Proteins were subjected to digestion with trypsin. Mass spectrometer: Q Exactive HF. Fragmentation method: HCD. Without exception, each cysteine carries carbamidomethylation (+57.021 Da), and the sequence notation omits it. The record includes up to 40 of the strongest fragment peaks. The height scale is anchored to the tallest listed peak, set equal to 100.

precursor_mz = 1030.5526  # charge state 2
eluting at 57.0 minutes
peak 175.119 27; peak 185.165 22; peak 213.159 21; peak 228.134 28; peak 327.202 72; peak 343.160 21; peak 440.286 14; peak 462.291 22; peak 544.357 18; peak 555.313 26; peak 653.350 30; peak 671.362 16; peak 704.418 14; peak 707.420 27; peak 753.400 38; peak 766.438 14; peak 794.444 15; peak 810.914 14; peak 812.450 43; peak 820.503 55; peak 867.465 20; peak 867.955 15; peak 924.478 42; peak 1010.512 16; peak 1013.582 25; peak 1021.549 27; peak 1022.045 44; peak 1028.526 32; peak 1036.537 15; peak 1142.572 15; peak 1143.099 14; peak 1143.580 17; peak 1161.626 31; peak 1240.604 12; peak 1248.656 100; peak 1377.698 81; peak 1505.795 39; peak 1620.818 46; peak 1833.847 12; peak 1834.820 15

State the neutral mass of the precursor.
2059.091 Da, the result of (m/z minus 1.00728) times 2.

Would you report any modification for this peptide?
No reportable modification.

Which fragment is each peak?
1248.66 [y11]; 1377.70 [y12]; 327.20 [b3]; 820.50 [y7]; 1620.82 [y14]; 1022.05 [prec-NH3++]; 812.45 [b7]; 924.48 [y16++]; 1505.80 [y13]; 753.40 [y13++]; 1028.53 [b9]; 1161.63 [y10]; 228.13 [internal IN]; 175.12 [y1]; 1021.55 [prec-H2O++]; 707.42 [y6]; 555.31 [b5]; 185.17 [a2]; 213.16 [b2]; 343.16 [internal NLD]; 544.36 [y5]; 1010.51 [b9-H2O]; 794.44 [b7-H2O]; 440.29 [b4]; 810.91 [y14++]; 1240.60 [b11]

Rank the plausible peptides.
1. VINLDKESEPDIYGAIKR: 0.99